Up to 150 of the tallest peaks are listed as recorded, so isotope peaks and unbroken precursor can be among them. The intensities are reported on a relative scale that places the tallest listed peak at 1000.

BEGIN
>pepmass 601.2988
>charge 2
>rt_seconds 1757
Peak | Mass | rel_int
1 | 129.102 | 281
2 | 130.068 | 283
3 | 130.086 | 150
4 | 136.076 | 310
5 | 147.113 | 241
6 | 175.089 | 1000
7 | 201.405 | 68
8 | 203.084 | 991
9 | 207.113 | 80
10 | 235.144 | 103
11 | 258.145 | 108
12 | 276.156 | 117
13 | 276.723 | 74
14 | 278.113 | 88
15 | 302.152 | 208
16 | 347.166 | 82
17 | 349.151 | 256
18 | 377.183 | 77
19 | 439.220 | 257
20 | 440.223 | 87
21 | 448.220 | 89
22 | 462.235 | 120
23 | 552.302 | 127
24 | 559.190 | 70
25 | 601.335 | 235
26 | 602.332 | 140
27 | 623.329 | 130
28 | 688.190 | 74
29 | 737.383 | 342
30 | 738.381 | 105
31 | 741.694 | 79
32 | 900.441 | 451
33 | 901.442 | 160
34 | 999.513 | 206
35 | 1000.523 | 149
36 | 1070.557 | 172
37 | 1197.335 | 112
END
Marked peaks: y1-H2O 129.10; y1-NH3 130.09; immonium Y 136.08; y1 147.11; a2 175.09; b2 203.08; y2-H2O 258.15; y2 276.16; int. YN 278.11; b3 302.15; int. YNA 349.15; int. VYN 377.18; y3 439.22; y3 isotope 440.22; int. AVYN 448.22; int. YNAL 462.24; y4 552.30; y6 737.38; y6 isotope 738.38; y7 900.44; y7 isotope 901.44; y8 999.51; y8 isotope 1000.52; y9 1070.56
Call: MAVYNALYEK (0.99)
Modified residues: none; Calculated monoisotopic mass: 1200.5849 Da; Mass error: -1.5 ppm; Precursor neutral mass: 1200.583 Da

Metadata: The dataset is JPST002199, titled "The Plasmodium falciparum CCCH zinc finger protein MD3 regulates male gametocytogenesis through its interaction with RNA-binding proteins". The study asks how the CCCH zinc finger protein MD3 controls male gametocyte development in Plasmodium falciparum. Proximity labelling (BioID) of MD3 in gametocytes, followed by mass spectrometry of the biotinylated proteins, was used to map its interaction network. Recorded for this sample: organism: Plasmodium falciparum. Digestion protease: trypsin. Fragmentation technique: HCD.